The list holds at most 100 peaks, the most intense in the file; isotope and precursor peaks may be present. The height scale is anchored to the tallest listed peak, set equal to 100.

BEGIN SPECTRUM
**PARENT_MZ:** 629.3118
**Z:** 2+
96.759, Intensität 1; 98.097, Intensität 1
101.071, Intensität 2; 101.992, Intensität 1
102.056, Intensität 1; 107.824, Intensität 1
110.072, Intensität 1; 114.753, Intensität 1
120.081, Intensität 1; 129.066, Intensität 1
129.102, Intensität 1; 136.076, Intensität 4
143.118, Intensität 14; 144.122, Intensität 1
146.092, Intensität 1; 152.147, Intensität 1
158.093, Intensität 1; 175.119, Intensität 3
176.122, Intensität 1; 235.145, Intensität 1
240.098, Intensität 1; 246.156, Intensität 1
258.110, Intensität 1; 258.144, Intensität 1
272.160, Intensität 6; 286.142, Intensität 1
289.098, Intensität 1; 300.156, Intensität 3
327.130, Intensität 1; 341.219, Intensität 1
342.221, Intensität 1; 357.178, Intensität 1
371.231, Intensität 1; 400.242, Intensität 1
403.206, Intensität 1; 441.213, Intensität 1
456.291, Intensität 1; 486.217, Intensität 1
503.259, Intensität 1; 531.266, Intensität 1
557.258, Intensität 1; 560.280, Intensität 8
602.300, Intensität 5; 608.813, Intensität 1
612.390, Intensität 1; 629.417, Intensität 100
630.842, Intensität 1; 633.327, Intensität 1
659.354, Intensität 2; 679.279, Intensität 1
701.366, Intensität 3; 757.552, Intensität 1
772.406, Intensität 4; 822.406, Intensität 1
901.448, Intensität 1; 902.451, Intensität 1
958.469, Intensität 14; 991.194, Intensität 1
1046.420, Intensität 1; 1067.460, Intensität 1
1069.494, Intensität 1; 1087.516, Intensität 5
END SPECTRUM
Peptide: [Carbamidomethyl]-LEGEAVAQGGNR (0.80)
Neutral mass: 1256.609 Da
Fragment annotation:
m/z 101.071: immonium Q
m/z 102.056: immonium E
m/z 143.118: a1
m/z 144.122: a1 13C
m/z 158.093: y1-NH3
m/z 175.119: y1
m/z 176.122: y1 13C
m/z 240.098: int. GEA-H2O
m/z 258.110: int. GEA
m/z 272.160: a2
m/z 300.156: b2
m/z 357.178: b3
m/z 403.206: y4
m/z 486.217: b4
m/z 531.266: y5
m/z 557.258: b5
m/z 602.300: y6
m/z 701.366: y7
m/z 772.406: y8
m/z 901.448: y9
m/z 958.469: y10
m/z 1069.494: y11-H2O
m/z 1087.516: y11

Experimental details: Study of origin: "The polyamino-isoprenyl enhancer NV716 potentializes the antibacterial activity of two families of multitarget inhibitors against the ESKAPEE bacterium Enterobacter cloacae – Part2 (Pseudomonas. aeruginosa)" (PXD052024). Organism(s): Pseudomonas aeruginosa BWHPSA046. Experimental condition: strain: PAO1; material: total cell lysate; extract: streptavidin enrichment of desthiobiotin-clicked proteins. The peptides result from digestion with trypsin. The instrument in this experiment was Q Exactive Plus. Fragment m/z values are singly charged equivalents where a charge could be assigned, and as recorded otherwise.